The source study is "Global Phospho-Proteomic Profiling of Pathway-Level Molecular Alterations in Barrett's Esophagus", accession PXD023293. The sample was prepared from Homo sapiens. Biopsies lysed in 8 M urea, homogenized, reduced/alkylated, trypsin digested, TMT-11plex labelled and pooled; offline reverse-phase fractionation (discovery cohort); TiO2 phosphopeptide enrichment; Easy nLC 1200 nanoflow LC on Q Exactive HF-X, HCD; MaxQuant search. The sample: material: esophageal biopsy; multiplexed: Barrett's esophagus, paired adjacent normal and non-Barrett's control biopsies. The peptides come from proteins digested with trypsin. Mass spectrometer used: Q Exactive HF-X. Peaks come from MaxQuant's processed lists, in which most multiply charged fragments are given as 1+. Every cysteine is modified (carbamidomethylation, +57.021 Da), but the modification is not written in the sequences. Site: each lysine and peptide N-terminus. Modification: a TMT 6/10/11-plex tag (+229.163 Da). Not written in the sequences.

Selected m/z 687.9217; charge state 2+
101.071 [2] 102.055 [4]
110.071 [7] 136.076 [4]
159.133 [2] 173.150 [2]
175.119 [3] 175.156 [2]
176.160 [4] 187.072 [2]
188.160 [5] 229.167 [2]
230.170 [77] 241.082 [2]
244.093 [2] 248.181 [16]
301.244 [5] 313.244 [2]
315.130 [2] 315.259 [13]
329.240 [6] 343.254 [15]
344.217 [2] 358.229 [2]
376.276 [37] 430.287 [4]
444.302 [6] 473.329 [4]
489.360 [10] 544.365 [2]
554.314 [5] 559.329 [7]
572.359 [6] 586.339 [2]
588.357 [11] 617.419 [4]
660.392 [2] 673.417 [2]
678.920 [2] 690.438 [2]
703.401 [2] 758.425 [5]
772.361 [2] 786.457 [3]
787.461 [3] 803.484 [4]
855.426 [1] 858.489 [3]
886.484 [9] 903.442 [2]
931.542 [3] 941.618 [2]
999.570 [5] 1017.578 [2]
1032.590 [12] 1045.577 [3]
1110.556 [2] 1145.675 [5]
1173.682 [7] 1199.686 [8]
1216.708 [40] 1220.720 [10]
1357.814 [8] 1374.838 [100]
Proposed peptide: ITQDAQLK, very high
Mods: only the fixed ones; Formula: C55[13C]8H109N13[15N]2O18; Explained intensity: 60%; Cleavages seen: 6 of 7; Source protein: Corticosteroid-binding globulin (SERPINA6, P08185); Location: 334-341; Precursor neutral mass: 1373.829 Da; Stretches of unproven order: D4-A5
Peak identities:
101.07,imm(Q)
230.17,cleaved tag
315.13,int. QDA
315.26,a1+
343.25,b1+
376.28,y1+
444.30,b2+
489.36,y2+
544.37,a3+
572.36,b3+
617.42,y3+
678.92,precursor-H2O++
758.43,b5+
786.46,y5-NH3+
803.48,y5+
858.49,a6+
886.48,b6+
931.54,y6+
999.57,b7+
1032.59,y7+
1374.84,precursor+